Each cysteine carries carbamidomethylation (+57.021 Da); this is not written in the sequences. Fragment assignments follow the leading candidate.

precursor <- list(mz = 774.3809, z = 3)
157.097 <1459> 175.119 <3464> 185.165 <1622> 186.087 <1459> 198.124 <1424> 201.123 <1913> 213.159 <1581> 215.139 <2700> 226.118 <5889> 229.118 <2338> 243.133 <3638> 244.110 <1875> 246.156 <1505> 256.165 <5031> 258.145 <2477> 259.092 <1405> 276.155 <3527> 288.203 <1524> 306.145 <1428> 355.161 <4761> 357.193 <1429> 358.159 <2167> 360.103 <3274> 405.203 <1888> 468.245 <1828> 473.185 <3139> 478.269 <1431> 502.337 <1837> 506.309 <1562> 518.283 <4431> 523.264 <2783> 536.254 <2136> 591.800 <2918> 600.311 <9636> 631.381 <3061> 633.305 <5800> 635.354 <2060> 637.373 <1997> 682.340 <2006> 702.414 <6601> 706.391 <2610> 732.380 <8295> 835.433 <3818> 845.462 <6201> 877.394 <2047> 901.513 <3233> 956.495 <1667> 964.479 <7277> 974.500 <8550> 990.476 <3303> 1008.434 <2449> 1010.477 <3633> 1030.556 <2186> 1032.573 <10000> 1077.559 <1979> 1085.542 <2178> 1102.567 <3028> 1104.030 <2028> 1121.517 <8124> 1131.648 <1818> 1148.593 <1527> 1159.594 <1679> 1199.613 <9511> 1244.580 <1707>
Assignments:
y1 +R 175.119
y2 +A 246.156
y4 +FI 506.309
y5 +E 635.354
y6 +A 706.391
y7 +E 835.433
y8 +E 964.479
y9 +I 1077.559
y10 +A 1148.593
b2 +QP 226.118
b10 1010.477
b12 +YA 1244.580
y18-NH3²⁺ 990.476
b5-NH3 478.269
a2 198.124
Match: QPVAVIGDDDYAIEEAEFIAR
ID confidence: very high
PTMs: none
Chemical formula: C103H157N25O36
Calculated mass: 2320.1223 Da
Mass error: -0.6 ppm
Explained intensity: 20%
Cleavages seen: 11 of 20
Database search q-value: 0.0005
Protein: Thioredoxin reductase (trxB, O66790)
Observed mass: 2320.121 Da
Residues the ladder does not order: Q1-P2, V3-D10, F18-I19

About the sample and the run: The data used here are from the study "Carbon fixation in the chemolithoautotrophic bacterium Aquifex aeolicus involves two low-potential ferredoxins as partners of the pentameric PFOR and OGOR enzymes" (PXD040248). The material is from Aquifex aeolicus. Conditions of this sample: strain: VF5; material: cells; medium: SME mineral medium with thiosulfate under H2/CO2; time: late exponential phase; extract: total protein extract (5% SDS), S-Trap digestion. Enzymatic digestion was performed using trypsin. Acquisition: HCD on Q Exactive.